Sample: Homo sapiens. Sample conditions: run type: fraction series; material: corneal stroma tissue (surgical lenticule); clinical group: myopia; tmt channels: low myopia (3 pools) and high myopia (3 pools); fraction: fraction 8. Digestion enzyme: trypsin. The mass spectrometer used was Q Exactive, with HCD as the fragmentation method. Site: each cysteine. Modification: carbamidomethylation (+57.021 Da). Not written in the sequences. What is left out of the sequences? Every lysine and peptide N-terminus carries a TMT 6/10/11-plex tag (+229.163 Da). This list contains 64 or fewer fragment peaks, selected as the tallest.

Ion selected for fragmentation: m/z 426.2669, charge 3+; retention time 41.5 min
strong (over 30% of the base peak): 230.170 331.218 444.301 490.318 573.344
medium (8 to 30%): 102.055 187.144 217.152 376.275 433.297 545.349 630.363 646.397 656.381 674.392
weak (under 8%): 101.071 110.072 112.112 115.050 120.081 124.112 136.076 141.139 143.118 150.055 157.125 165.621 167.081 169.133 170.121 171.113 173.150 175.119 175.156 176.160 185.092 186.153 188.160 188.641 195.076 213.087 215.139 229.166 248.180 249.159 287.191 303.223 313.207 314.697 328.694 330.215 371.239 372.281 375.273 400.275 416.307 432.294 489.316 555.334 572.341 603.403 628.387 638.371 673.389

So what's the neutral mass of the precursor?
Take the m/z, subtract 1.00728, multiply what remains by 3, and you get 1275.779 Da.

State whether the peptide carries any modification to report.
None to report.

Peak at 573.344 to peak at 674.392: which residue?
The distance between the peaks is 101.048, which fits the residue mass of threonine (T), 101.048.

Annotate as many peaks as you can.
y1 +K = 376.275 | y1²⁺ = 188.641 | y2 +G = 433.297 | y2²⁺ = 217.152 | y3 +G = 490.318 | y4 +L = 603.403 | b1 +T = 331.218 | b2 +L = 444.301 | b3 +E = 573.344 | b4 +T = 674.392 | b3-H2O = 555.334 | b4-H2O = 656.381 | a1 = 303.223 | a2 = 416.307 | a3 = 545.349 | a4 = 646.397 | internal-GG = 115.050 | internal-LG-CO = 143.118 | internal-LG = 171.113 | internal-TL-CO = 187.144 | internal-TL = 215.139 | E immonium = 102.055 | cleaved tag = 230.170

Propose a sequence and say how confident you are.
TLETLGGK, 0.99

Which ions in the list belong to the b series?
b1, b2, b3 and b4.

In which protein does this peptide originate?
Transforming growth factor-beta-induced protein ig-h3 (TGFBI, Q15582), residues 454 to 461.

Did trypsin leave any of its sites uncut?
No missed cleavages.

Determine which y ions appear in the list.
y1, y2, y3 and y4.